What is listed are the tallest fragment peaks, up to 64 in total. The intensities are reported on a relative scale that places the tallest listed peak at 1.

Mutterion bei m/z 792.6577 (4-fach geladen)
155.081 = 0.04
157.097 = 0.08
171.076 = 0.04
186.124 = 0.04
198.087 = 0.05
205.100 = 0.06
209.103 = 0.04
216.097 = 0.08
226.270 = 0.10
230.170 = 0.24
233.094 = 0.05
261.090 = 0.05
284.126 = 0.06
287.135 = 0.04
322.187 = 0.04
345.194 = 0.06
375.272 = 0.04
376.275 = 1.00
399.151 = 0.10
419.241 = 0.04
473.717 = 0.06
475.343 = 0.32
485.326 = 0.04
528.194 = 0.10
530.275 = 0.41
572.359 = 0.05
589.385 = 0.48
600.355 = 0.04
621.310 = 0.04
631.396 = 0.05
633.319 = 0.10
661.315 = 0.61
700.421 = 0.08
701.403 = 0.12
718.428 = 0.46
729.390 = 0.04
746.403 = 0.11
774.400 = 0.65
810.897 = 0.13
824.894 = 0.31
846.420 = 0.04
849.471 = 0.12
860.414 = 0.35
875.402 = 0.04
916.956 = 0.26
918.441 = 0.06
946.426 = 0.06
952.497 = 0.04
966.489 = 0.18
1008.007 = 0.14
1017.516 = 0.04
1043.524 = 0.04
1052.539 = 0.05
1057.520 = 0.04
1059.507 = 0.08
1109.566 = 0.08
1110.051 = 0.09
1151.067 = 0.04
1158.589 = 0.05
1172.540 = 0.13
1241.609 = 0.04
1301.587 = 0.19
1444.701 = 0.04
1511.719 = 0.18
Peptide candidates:
1) (tmt)-DGQMLPGEDEPLHALVTANTMENVK(tmt) (confidence 0.99)
Formula: C130[13C]8H225N33[15N]2O45S2
Theoretical neutral mass: 3166.6044 Da
Error: -0.9 ppm
Intensity explained: 86%
Backbone bonds with an ion: 19 of 24
Protein match: Splicing factor 1 (SF1, Q15637)
Residues: 192-216
Measured neutral mass: 3166.602 Da
Order taken from the database: G2-Q3, P6-E8, P11-L12, T17-A18
Ions assigned: 376.275 [y1 +K(tmt)], 475.343 [y2 +V], 589.385 [y3 +N], 718.428 [y4 +E], 849.471 [y5 +M], 345.194 [b1 +(tmt)-D], 530.275 [b3 +GQ], 661.315 [b4 +M], 774.400 [b5 +L], 1057.520 [b8 +PGE], 1172.540 [b9 +D], 1301.587 [b10 +E], 1511.719 [b12 +PL], 824.894 [b13++ +H], 860.414 [b14++ +A], 916.956 [b15++ +L], 966.489 [b16++ +V], 1052.539 [b18++ +TA], 1109.566 [b19++ +N], 572.359 [y3-NH3], 700.421 [y4-H2O], 701.403 [y4-NH3], 1008.007 [b17-H2O++], 1043.524 [b18-H2O++], 1151.067 [b20-H2O++], 633.319 [a4], 746.403 [a5], 155.081 [internal-PG], 198.087 [internal-NT-H2O], 205.100 [internal-TM-CO], 209.103 [internal-HA], 216.097 [internal-NT], 233.094 [internal-TM], 261.090 [internal-ME], 284.126 [internal-PGE], 287.135 [internal-TAN], 322.187 [internal-LHA], 399.151 [internal-PGED], 419.241 [internal-PLHA], 528.194 [internal-PGEDE], 631.396 [internal-PLHALV], 230.170 [tag ion]

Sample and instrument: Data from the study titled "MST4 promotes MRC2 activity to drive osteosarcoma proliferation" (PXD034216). The specimen is from Homo sapiens. Recorded for this sample: strain: SaOS-2; material: osteosarcoma cells; tmt mix: MST4 overexpression and empty vector control, three replicates each. The proteins underwent trypsin digestion. Instrument: Orbitrap Fusion (fragmentation by HCD).